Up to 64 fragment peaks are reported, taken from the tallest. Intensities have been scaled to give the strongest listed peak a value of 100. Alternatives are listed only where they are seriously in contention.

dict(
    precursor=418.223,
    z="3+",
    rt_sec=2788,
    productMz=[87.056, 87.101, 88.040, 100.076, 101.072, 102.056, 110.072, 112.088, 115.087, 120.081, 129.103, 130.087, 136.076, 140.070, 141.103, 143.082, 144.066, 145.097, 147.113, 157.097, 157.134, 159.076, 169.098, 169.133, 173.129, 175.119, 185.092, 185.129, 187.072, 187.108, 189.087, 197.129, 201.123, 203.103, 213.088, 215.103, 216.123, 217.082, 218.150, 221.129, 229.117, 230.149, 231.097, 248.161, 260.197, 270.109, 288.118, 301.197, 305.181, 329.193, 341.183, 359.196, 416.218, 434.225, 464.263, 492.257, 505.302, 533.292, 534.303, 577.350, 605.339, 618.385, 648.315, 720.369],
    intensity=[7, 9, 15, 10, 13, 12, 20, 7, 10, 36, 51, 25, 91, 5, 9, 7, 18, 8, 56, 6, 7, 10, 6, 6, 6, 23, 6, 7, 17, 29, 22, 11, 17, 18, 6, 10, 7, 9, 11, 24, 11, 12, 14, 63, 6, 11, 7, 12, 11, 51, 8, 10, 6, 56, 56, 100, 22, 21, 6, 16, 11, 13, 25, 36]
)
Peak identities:
88.040,immonium D
102.056,immonium E
112.088,immonium R-NH3
129.103,y1-H2O
130.087,y1-NH3
136.076,immonium Y
147.113,y1
157.097,int VG
159.076,int GE-CO
187.072,int GE
187.108,int DV-CO
201.123,int LD-CO
203.103,int ET-CO
213.088,int ET-H2O
215.103,int DV
229.117,int LD
230.149,y2-H2O
231.097,int ET
248.161,y2
270.109,int GET-H2O
288.118,int GET
301.197,a3
329.193,b3
359.196,y3-H2O
416.218,y4-H2O
434.225,y4
464.263,a4
492.257,b4
533.292,y5
577.350,a5
605.339,b5
648.315,y6
720.369,b6
First choice: RTAYLDVGETK
Certainty: 0.99
Mods: none
Chemical formula: C54H89N15O19
Calculated mass: 1251.6459 Da
Backbone bonds with an ion: 7 of 10
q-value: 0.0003
Source protein: NADH dehydrogenase [ubiquinone] 1 beta subcomplex subunit 6 (ndub-6, Q23597)
Organism: Caenorhabditis elegans

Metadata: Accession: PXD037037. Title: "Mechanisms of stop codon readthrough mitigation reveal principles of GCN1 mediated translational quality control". The study covers Caenorhabditis elegans and Homo sapiens. The protease used was trypsin. The measurements used Q Exactive HF as the mass spectrometer and HCD for fragmentation.